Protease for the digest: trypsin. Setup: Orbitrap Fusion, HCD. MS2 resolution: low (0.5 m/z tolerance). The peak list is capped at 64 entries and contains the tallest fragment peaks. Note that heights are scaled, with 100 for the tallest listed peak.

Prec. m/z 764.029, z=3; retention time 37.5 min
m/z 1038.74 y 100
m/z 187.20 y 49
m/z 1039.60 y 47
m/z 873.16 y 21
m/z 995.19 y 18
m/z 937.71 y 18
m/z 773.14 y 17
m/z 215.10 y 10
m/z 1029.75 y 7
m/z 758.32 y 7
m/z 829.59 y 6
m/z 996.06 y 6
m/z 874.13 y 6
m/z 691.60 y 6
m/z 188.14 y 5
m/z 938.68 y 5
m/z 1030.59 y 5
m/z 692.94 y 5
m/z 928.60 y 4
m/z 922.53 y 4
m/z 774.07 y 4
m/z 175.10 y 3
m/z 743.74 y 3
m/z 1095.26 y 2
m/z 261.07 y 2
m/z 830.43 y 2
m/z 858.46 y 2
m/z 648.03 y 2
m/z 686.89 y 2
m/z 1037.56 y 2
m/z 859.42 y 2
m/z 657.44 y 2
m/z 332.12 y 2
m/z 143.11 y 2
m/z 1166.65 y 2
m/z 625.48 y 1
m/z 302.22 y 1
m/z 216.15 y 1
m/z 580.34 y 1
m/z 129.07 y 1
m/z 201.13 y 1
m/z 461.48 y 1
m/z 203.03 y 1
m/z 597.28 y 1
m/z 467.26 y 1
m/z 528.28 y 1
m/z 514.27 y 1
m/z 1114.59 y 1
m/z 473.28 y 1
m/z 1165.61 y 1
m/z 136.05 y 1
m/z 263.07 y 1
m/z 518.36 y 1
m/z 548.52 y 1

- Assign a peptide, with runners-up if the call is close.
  {"TLSDESIYSSQREHFFTSR": 0.99}

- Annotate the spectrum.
  175.10 [y1] | 691.60 [y11++] | 773.14 [y12++] | 829.59 [y13++] | 873.16 [y14++] | 937.71 [y15++] | 995.19 [y16++] | 1038.74 [y17++] | 692.94 [y17+++] | 1095.26 [y18++] | 215.10 [b2] | 928.60 [y15-H2O++] | 187.20 [a2] | 758.32 [p-H2O+++]

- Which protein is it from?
  Signal-induced proliferation-associated 1-like protein 1 (Sipa1l1, Q8C0T5), residues 1562 to 1580.